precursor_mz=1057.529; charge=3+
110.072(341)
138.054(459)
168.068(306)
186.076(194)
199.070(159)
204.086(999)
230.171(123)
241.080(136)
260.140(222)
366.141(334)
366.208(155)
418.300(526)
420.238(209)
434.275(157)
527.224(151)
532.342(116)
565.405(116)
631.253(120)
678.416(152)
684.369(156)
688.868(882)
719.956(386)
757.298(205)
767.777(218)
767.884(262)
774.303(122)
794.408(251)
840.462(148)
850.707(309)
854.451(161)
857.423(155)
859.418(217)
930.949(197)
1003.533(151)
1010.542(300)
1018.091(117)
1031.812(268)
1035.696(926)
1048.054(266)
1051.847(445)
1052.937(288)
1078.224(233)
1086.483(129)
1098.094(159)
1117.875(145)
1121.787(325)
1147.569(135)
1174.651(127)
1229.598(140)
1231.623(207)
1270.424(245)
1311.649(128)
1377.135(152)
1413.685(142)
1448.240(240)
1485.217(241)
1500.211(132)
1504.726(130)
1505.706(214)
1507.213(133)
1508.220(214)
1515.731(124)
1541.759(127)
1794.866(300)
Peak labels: 688.868: y9++, 418.300: b1+, 1051.847: p-NH3+++, 1794.866: b12+, 859.418: y12++, 1377.135: y20++, 532.342: b2+
First choice: [TMTpro]-LNEC[Carbamidomethyl]LQEVYEPDWPGRDEANK[TMTpro], 60%

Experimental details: This one is from Homo sapiens. Sample details: run type: fraction series; material: spinal cord tissue; extract: high-pH reversed-phase peptide fraction; fraction: 60. Digest: trypsin. Spectra were acquired by HCD fragmentation; the instrument was Orbitrap Astral.